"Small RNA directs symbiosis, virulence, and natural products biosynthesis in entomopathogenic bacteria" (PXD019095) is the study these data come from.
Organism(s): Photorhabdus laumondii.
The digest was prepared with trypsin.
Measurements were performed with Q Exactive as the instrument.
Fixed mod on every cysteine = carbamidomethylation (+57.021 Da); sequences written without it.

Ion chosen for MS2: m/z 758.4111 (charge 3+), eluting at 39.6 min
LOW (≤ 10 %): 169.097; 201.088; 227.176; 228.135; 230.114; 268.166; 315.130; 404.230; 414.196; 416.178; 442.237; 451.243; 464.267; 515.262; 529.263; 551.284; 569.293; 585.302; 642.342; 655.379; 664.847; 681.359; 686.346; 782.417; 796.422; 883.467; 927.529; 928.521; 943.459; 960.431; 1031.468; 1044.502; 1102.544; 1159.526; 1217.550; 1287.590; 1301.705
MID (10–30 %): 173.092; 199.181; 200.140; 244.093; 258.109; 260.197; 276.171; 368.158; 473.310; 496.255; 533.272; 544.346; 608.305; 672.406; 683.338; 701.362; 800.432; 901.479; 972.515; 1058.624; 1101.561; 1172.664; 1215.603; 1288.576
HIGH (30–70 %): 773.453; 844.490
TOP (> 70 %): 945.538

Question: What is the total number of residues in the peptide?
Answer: Residue count: 21.

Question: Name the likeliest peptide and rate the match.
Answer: FKQEPAVTAENLTATQANVLK (0.99)

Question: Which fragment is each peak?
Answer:
- 169.097: internal PA
- 173.092: internal TA
- 200.140: internal NL-CO
- 201.088: internal AE
- 228.135: internal NL
- 230.114: internal TQ
- 244.093: internal EN
- 258.109: internal QE
- 260.197: y2
- 268.166: internal PAV
- 276.171: b2
- 315.130: internal AEN
- 404.230: b3
- 416.178: internal TAEN
- 442.237: b8-H2O^2+
- 451.243: b8^2+
- 464.267: y9-H2O^2+
- 473.310: y4
- 515.262: b4-H2O
- 533.272: b4
- 544.346: y5
- 551.284: b10^2+
- 569.293: internal PAVTAE
- 608.305: b11^2+
- 655.379: y6-NH3
- 664.847: b12^2+
- 672.406: y6
- 701.362: b6
- 773.453: y7
- 782.417: b7-H2O
- 800.432: b7
- 844.490: y8
- 883.467: b8-H2O
- 901.479: b8
- 927.529: y9-H2O
- 928.521: y9-H2O 13C
- 945.538: y9
- 972.515: b9
- 1058.624: y10
- 1101.561: b10
- 1172.664: y11
- 1215.603: b11
- 1301.705: y12

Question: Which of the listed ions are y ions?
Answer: y2, y4, y5, y6, y7, y8, y9, y10, y11 and y12.

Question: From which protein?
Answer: DUF3383 family protein (GPY51_13675, A0A6L9JKJ2), residues 320 to 340.